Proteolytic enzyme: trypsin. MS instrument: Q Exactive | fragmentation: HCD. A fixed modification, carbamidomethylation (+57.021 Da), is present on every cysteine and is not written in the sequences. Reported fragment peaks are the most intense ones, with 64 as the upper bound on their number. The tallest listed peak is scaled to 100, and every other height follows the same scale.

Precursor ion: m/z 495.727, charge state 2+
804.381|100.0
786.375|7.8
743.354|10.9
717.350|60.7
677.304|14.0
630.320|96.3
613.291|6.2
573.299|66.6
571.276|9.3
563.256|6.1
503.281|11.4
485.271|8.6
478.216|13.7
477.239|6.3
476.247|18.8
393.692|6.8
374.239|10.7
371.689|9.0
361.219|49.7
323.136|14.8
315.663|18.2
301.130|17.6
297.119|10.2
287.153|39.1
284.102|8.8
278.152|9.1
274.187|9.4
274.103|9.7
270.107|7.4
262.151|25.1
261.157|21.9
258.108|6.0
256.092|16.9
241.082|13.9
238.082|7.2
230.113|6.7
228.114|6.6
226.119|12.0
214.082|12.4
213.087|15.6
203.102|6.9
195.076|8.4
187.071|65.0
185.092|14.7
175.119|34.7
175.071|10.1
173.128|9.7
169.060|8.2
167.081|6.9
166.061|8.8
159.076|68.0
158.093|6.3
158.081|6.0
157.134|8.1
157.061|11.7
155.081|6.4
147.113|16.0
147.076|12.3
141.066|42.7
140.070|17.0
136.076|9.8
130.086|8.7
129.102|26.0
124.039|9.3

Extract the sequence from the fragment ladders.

Precursor m/z 495.727, charge 2+, neutral mass 989.439 Da.

y ions: C-terminus first, starting mass water plus a proton (19.018):
y1 175.119: +156.101 = R
y2 262.151: +87.032 = S
y3 361.219: +99.068 = V
y4 476.247: +115.028 = D
y5 573.299: +97.052 = P
y6 630.320: +57.021 = G
y7 717.350: +87.030 = S
y8 804.381: +87.031 = S
Gap from the last y ion to MH+: 186.07 = a gap that could be W, or A + D, or E + G

Stepping through the b ions from the N-terminus, beginning from a proton (1.007):
b(n) 187.071: +186.064 = a gap that could be W, or A + D, or E + G
b(n) 274.103: +87.032 = S

These singly charged ions give only part of the sequence: [gap 186.064]SSGPDVSR.

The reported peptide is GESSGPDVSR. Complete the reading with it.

Gap 186.064 -> GE (186.064)
The peptide's calculated mass is 989.441 Da.

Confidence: very strong, 99%
Annotation:
147.076  SS-CO internal
155.081  GP internal
157.061  SS-H2O internal
158.093  y1-NH3
159.076  a2
169.060  b2-H2O
175.071  SS internal
175.119  y1
185.092  PD-CO internal
187.071  b2
213.087  PD internal
256.092  b3-H2O
262.151  y2
270.107  GPD internal
274.103  b3
287.153  y5²⁺
315.663  y6²⁺
361.219  y3
393.692  y8-H2O²⁺
476.247  y4
573.299  y5
613.291  y6-NH3
630.320  y6
717.350  y7
786.375  y8-H2O
804.381  y8